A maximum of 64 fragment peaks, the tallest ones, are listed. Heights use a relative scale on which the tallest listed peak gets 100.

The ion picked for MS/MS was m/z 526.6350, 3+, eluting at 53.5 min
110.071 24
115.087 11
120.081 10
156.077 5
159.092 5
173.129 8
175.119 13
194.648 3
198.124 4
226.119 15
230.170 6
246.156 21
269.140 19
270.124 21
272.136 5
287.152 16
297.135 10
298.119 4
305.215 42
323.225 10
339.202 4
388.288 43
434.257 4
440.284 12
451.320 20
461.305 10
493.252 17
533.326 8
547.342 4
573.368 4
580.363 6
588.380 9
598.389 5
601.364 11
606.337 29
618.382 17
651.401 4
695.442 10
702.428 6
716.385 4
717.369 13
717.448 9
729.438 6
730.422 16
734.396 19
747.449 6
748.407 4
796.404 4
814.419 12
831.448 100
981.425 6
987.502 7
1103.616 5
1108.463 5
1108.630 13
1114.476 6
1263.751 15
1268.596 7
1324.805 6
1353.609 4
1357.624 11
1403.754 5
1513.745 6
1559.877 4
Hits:
1. QWK(+304.21)PQLGFNR (99%)
Modified residues: a TMTpro tag on K3
Chemical formula: C67[13C]7H113N19[15N]2O17
Explained peaks: {"Imm-F": 120.08, "Imm-W": 159.09, "y1": 175.12, "y2-NH3": 272.14, "a2": 287.15, "b2-H2O": 297.14, "b2-NH3": 298.12, "tag ion": 305.22, "int. PQL": 339.20, "y4": 493.25, "y5": 606.34, "y6-NH3": 717.37, "b3-H2O": 729.44, "b3-NH3": 730.42, "y6": 734.40, "b3": 747.45, "y7-NH3": 814.42, "y7": 831.45, "y8": 1263.75}

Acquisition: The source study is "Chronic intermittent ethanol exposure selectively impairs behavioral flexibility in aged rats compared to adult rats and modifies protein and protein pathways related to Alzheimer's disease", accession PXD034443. The sample was prepared from Rattus norvegicus. Sample details: material: hippocampus; time: young adult (8 weeks old at start); tmt mix: ethanol gavage and water gavage rats; fraction: 11. Digestion: trypsin. Instrument | Q Exactive HF.